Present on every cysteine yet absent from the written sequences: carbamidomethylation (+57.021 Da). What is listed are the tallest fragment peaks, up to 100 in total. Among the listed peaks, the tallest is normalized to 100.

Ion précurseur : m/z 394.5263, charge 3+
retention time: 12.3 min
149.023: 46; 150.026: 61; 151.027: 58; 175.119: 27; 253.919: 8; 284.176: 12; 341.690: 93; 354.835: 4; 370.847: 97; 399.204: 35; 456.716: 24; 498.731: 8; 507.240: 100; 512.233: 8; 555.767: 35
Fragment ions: 175.119 -> y1 +R | 284.176 -> y4(2+) +RHV | 341.690 -> y5(2+) +D | 399.204 -> y6(2+) +N[Deamidated] | 456.716 -> y7(2+) +D | 507.240 -> y8(2+) +T | 555.767 -> y9(2+) +P | 370.847 -> y9(3+) | 498.731 -> y8-NH3(2+)
Candidate: APTDN[Deamidated]DRHVR
Conf.: near certain, 99%
Molecular formula: C47H76N18O18 | Monoisotopic mass: 1180.5585 Da | Error: -1.2 ppm | Share of listed intensity explained: 70% | Backbone bonds with an ion: 7 of 9 | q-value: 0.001 | Order not shown by the fragments: R7-V9

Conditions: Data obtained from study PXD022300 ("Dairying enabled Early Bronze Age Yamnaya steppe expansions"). Digestion enzyme: trypsin. The mass spectrometer used for acquisition was Q Exactive HF.